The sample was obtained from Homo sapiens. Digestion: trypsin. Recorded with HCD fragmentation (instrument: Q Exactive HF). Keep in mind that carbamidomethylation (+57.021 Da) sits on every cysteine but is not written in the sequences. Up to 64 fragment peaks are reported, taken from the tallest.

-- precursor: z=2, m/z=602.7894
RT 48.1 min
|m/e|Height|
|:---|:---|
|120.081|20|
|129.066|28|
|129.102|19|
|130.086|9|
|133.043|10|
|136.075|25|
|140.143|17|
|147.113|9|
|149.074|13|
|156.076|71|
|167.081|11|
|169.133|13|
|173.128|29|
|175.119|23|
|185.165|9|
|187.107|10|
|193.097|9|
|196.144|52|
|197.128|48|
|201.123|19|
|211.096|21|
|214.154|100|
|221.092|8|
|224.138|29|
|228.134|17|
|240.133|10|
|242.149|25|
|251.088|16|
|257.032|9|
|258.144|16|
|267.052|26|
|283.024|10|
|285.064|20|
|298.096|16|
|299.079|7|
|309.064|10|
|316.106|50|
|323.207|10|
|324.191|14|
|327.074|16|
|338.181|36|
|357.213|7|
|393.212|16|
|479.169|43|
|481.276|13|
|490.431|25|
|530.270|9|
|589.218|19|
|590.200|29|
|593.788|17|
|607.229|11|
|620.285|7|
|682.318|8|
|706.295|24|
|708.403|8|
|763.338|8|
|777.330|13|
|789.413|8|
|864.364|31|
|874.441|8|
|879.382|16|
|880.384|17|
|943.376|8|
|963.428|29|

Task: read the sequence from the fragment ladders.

Precursor neutral mass is 1203.564 Da (m/z 602.7894, charge state 2+).

Reading from the C-terminal end, the y series starts at water plus a proton (19.018):
y1 156.076: +137.058 = H
y2 316.106: +160.030 = C(+57.02)
y3 479.169: +163.063 = Y
y4 607.229: +128.060 = Q
y5 706.295: +99.066 = V
y6 777.330: +71.035 = A
y7 864.364: +87.034 = S
y8 963.428: +99.064 = V
The last y ion falls 241.14 short of MH+, which corresponds to a gap, perhaps L/I + Q

These singly charged ions give only part of the sequence: {241.14}VSAVQYCH.

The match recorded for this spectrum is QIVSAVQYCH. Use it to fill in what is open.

QI weighs 241.143, for the gap of 241.14.
Its calculated mass is 1203.571 Da, and the precursor gives 1203.564.

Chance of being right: 0.99
Fragment matches:
m/z 133.043: imm(C(cam))
m/z 136.075: imm(Y)
m/z 156.076: y1
m/z 187.107: internal-VS
m/z 214.154: a2
m/z 224.138: b2-18
m/z 228.134: internal-VQ
m/z 240.133: internal-VSA-18
m/z 242.149: b2
m/z 258.144: internal-VSA
m/z 298.096: y2-18
m/z 316.106: y2
m/z 323.207: b3-18
m/z 324.191: b3-17
m/z 357.213: internal-VSAV
m/z 479.169: y3
m/z 481.276: b5-18
m/z 589.218: y4-18
m/z 590.200: y4-17
m/z 593.788: prec-18^2
m/z 607.229: y4
m/z 706.295: y5
m/z 708.403: b7-18
m/z 777.330: y6
m/z 864.364: y7
m/z 963.428: y8